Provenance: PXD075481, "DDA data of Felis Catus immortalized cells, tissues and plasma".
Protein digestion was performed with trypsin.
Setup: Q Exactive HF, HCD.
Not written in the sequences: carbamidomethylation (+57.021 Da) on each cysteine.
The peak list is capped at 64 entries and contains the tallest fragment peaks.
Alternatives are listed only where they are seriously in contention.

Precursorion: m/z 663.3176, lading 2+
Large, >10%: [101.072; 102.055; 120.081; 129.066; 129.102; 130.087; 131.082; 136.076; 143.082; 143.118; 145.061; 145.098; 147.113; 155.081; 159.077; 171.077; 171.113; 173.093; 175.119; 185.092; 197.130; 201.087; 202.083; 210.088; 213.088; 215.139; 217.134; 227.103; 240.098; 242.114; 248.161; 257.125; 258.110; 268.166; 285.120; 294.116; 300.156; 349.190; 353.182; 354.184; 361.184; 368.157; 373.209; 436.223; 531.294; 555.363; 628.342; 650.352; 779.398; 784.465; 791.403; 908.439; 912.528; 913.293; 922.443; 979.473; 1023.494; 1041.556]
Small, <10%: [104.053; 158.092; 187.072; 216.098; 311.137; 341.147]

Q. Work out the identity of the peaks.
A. 129.102 = y1-H2O, 147.113 = y1, 159.077 = b2, 436.223 = y4, 131.082 = a2, 979.473 = y9, 102.055 = Imm-E, 130.087 = y1-NH3, 908.439 = y8, 779.398 = y7, 349.190 = y3, 650.352 = y6, 531.294 = y5-H2O, 104.053 = Imm-M

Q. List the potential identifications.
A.
1. ASSTAEETISAMK: 99%

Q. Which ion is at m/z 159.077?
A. Peak m/z 159.077 -> b2: the first 2 residues (AS), charge 1+.

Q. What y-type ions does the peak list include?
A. y1, y3, y4, y6, y7, y8 and y9.

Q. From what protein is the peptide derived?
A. ATP binding cassette subfamily B member 9 (ABCB9, A0ABI7YLN7), residues 364 to 376.